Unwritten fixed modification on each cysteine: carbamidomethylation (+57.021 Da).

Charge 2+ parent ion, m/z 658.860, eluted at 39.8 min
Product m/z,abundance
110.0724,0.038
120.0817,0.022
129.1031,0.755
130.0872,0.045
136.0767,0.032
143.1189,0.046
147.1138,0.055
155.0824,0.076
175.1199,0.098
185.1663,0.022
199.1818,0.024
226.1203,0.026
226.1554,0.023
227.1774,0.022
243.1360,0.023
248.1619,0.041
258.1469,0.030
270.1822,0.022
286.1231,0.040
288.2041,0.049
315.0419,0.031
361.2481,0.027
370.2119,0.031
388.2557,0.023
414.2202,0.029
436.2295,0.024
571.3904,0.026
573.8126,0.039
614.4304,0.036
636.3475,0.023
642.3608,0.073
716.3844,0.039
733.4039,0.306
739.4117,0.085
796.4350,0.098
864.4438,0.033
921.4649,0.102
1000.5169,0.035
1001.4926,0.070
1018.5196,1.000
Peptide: GIKPGMPSIFNR
Reliability: 0.90
Protein match: RPA-related protein RADX (RADX, Q6NSI4)
Protein positions: 649-660
Protein's organism: Homo sapiens
Order not shown by the fragments: G1-I2, S8-I9, F10-N11
Fragment annotation: F immonium (120.08) | a2 (143.12) | int(PG) (155.08) | y1 (175.12) | int(KP) (226.16) | int(PGM) (286.12) | int(KPGM) (414.22) | y3 (436.23) | y10^2 (573.81) | y5 (636.35) | y6 (733.40) | y7 (864.44) | y8 (921.46) | y9-18 (1000.52) | y9-17 (1001.49) | y9 (1018.52)

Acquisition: Source species: Homo sapiens. Proteolysis: trypsin. The method of fragmentation was HCD.